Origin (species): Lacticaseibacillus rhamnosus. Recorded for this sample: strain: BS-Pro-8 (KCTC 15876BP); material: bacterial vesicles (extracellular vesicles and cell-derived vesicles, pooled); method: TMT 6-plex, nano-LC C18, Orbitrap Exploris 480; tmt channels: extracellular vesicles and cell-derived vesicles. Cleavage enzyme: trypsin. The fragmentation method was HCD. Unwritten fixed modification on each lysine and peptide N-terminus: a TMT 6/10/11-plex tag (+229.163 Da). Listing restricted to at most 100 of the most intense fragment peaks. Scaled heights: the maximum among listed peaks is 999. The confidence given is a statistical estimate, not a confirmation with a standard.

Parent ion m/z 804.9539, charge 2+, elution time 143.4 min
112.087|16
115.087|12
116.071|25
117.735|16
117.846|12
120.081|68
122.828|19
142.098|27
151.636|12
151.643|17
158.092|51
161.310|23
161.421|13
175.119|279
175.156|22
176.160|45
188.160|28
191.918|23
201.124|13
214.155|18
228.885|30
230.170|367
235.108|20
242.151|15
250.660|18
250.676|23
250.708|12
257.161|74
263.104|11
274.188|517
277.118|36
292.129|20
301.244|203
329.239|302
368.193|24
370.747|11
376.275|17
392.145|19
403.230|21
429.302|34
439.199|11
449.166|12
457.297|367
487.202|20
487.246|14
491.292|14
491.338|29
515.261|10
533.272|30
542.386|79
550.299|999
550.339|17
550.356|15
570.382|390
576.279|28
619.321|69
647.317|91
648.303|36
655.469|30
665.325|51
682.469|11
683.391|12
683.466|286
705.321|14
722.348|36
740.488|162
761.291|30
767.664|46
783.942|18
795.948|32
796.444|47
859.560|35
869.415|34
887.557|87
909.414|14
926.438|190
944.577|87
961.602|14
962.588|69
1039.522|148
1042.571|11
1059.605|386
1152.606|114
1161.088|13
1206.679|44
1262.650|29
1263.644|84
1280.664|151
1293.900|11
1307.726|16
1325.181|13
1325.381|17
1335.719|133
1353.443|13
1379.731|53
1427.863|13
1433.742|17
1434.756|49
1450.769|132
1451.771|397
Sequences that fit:
  VQLIGFGN[+0.9840]FEVR 99%
Theoretical neutral mass: 1607.8874 Da
Backbone bonds with an ion: 11 of 11
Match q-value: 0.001
Protein: DNA-binding protein HU (BWR10_06645, A0A2A5L9L1)
Protein positions: 43-54
Taxon: Lacticaseibacillus rhamnosus
Residues whose order the peaks leave open: none
Ions assigned: 112.087 imm. R-NH3; 120.081 imm. F; 158.092 y1-NH3; 175.119 y1; 214.155 int(QL-CO); 230.170 whole tag; 235.108 int(N[+0.9840]F-CO); 242.151 int(QL); 257.161 y2-NH3; 263.104 int(N[+0.9840]F); 274.188 y2; 277.118 int(FE); 301.244 a1; 329.239 b1; 392.145 int(N[+0.9840]FE); 403.230 y3; 429.302 a2; 449.166 int(GN[+0.9840]FE); 457.297 b2; 533.272 y4-NH3; 542.386 a3; 550.299 y4; 570.382 b3; 647.317 y5-H2O; 648.303 y5-NH3; 655.469 a4; 665.325 y5; 683.466 b4; 705.321 y6-NH3; 722.348 y6; 740.488 b5; 795.948 precursor-H2O²⁺; 796.444 precursor-NH3²⁺; 859.560 a6; 869.415 y7; 887.557 b6; 909.414 y8-NH3; 926.438 y8; 944.577 b7; 1039.522 y9; 1042.571 b8-NH3; 1059.605 b8; 1152.606 y10; 1206.679 b9; 1262.650 y11-H2O; 1263.644 y11-NH3; 1280.664 y11; 1307.726 a10; 1335.719 b10